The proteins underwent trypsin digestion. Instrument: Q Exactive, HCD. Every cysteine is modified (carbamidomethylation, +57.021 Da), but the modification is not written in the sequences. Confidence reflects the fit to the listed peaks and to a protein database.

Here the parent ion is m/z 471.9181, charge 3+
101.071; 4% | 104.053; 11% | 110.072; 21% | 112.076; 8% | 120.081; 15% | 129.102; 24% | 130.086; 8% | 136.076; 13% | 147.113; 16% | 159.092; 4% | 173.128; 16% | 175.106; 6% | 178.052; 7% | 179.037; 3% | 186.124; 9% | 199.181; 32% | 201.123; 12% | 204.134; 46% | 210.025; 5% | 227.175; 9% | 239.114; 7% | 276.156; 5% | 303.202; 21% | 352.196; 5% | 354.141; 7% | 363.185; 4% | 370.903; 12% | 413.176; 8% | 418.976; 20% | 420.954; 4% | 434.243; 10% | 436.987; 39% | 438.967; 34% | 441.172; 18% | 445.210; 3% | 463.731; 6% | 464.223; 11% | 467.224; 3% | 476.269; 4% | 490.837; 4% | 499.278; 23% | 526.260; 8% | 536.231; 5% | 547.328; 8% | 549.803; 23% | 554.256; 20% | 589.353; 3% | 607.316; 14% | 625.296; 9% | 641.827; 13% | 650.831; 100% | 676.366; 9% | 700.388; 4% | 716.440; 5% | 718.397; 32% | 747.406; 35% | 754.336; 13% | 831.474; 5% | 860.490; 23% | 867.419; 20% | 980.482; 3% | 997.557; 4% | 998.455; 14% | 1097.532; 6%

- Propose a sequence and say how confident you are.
  ISDTHLAEIMVGK
Confidence in the match: firm, 99%

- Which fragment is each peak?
  104.053: immonium M; 110.072: immonium H; 129.102: y1-H2O; 130.086: y1-NH3; 147.113: y1; 173.128: a2; 186.124: y2-H2O; 201.123: b2; 204.134: y2; 239.114: internal TH; 303.202: y3; 352.196: internal THL; 354.141: internal DTH; 434.243: y4; 441.172: internal SDTH; 445.210: internal AEIM; 467.224: internal DTHL; 499.278: y9++; 526.260: a5; 547.328: y5; 549.803: y10++; 554.256: b5; 607.316: y11++; 641.827: y12-H2O++; 650.831: y12++; 676.366: y6; 747.406: y7; 860.490: y8; 867.419: b8; 997.557: y9

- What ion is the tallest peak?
  What appears at m/z 650.831 is y12++, namely the last 12 residues (SDTHLAEIMVGK), charge 2+.